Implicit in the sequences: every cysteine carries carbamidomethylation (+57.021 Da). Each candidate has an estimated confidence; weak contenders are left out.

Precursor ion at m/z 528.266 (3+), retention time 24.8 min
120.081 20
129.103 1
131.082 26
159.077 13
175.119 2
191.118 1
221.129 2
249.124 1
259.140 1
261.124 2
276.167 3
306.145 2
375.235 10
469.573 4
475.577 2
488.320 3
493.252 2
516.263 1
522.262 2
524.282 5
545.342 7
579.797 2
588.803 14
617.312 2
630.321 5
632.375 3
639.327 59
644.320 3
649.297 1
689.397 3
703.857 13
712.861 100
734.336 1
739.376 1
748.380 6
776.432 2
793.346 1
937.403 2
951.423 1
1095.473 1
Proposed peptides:
* SAFTERDSGSGLVTR, 99%
Formula: C65H107N21O25
Theoretical neutral mass: 1581.7747 Da
Matched intensity: 94%
Assigned peaks: [(175.119, "y_1"), (276.167, "y_2"), (375.235, "y_3"), (488.320, "y_4"), (545.342, "y_5"), (632.375, "y_6"), (689.397, "y_7"), (776.432, "y_8"), (524.282, "y_10²⁺"), (588.803, "y_11²⁺"), (639.327, "y_12²⁺"), (712.861, "y_13²⁺"), (475.577, "y_13³⁺"), (748.380, "y_14²⁺"), (159.077, "b_2"), (306.145, "b_3"), (951.423, "b_9"), (1095.473, "b_11"), (259.140, "y_2-NH3"), (579.797, "y_11-H2O²⁺"), (630.321, "y_12-H2O²⁺"), (703.857, "y_13-H2O²⁺"), (739.376, "y_14-H2O²⁺"), (131.082, "a_2"), (522.262, "precursor-H2O³⁺"), (221.129, "internal-FT-CO"), (249.124, "internal-FT"), (120.081, "imm(F)")]

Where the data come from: Peptides were fragmented with HCD. These are synthetic peptides, not a digest.